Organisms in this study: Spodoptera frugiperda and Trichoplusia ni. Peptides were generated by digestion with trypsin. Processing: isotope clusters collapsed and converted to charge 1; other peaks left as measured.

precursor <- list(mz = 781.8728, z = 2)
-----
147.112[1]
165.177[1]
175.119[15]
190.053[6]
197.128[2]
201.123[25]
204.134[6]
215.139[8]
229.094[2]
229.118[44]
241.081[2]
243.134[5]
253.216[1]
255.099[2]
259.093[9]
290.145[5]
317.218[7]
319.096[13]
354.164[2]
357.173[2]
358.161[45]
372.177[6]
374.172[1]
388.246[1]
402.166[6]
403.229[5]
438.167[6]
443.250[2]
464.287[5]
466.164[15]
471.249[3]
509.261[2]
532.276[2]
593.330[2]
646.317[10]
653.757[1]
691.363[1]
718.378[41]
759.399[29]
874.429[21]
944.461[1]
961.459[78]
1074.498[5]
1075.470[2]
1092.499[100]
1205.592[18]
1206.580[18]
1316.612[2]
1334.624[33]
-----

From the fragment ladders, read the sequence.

At charge 2+, a precursor m/z of 781.8728 gives a neutral mass of 1561.731 Da.

From a start of water plus a proton (19.018), the y ions read from the C-terminal end:
y1 175.119: +156.101 = R
y2 290.145: +115.026 = D
y3 403.229: +113.084 = L/I
y4 532.276: +129.047 = E
y5 646.317: +114.041 = N
y6 759.399: +113.082 = L/I
y7 874.429: +115.030 = D
y8 961.459: +87.030 = S
y9 1092.499: +131.040 = M
y10 1205.592: +113.093 = L/I
y11 1334.624: +129.032 = E
From the final y ion to the whole peptide (MH+): 228.11 = a gap that fits D + L/I, or E + V (order open)

b ions, from the N-terminus, starting at a proton (1.007):
b2 229.118: +228.111 = a gap that fits D + L/I, or E + V, or M + P (order open)
b3 358.161: +129.043 = E
b4 471.249: +113.088 = L/I

These singly charged ions give only part of the sequence: <gap 228.111>ELMSDLNELDR. L = Leu or Ile.

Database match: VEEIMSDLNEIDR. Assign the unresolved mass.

228.111 = VE (calculated 228.111)
Calculated mass 1561.729 Da; observed 1561.731 Da.

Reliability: 99%
Explained peaks: y9+ at 1092.499 | y8+ at 961.459 | b3+ at 358.161 | b2+ at 229.118 | y11+ at 1334.624 | y6+ at 759.399 | a2+ at 201.123 | y7+ at 874.429 | y10+ at 1205.592 | y1+ at 175.119 | y5+ at 646.317 | EE internal at 259.093 | EI-CO internal at 215.139 | EEI internal at 372.177 | y3+ at 403.229 | EI internal at 243.134 | y9-H2O+ at 1074.498 | y2+ at 290.145 | b4+ at 471.249 | y4+ at 532.276 | a4+ at 443.250 | y11-H2O+ at 1316.612 | EEI-H2O internal at 354.164 | y9-NH3+ at 1075.470 | EE-H2O internal at 241.081 | EIM internal at 374.172